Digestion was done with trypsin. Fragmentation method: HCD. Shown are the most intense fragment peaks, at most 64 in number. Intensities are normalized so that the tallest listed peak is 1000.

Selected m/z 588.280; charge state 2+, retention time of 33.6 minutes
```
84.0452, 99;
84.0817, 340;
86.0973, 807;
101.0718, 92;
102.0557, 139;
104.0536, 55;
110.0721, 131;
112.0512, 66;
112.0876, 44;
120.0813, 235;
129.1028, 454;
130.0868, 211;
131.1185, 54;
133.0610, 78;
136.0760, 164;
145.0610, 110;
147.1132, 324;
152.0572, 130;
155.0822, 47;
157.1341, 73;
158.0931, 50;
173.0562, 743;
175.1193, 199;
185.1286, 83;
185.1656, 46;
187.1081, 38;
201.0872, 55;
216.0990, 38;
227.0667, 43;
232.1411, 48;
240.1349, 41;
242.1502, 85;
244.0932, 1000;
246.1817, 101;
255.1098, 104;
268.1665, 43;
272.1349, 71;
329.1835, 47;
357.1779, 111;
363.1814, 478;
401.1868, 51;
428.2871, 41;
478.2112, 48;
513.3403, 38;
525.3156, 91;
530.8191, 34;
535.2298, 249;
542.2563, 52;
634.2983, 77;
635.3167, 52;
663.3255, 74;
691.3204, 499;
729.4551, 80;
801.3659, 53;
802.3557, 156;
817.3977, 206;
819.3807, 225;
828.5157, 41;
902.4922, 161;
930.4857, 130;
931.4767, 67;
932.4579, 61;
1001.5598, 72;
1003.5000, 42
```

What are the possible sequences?
[+43.0058]-EALQGVGDMGR
How sure: very strong, 99%
Lower-ranked matches: n/a

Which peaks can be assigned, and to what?
ion	m/z
immonium E-H2O	84.0452
immonium L/I	86.0973
immonium Q	101.0718
immonium E	102.0557
immonium M	104.0536
immonium R-NH3	112.0876
a1	145.0610
int(AL-CO)	157.1341
y1-NH3	158.0931
b1	173.0562
y1	175.1193
int(AL)	185.1286
a2	216.0990
y2	232.1411
int(LQ)	242.1502
b2	244.0932
a3	329.1835
b3	357.1779
y3	363.1814
y8-H2O 2+	401.1868
y4	478.2112
y5	535.2298
b5	542.2563
y6	634.2983
y7	691.3204
y8-H2O	801.3659
y8-NH3	802.3557
y8	819.3807
y9	932.4579
y10	1003.5000

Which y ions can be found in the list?
y1, y2, y3, y4, y5, y6, y7, y8, y9 and y10.

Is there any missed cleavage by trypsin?
Missed cleavages: none.

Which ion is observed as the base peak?
m/z 244.0932 is assigned as b2, that is, the first 2 residues (EA), charge 1+.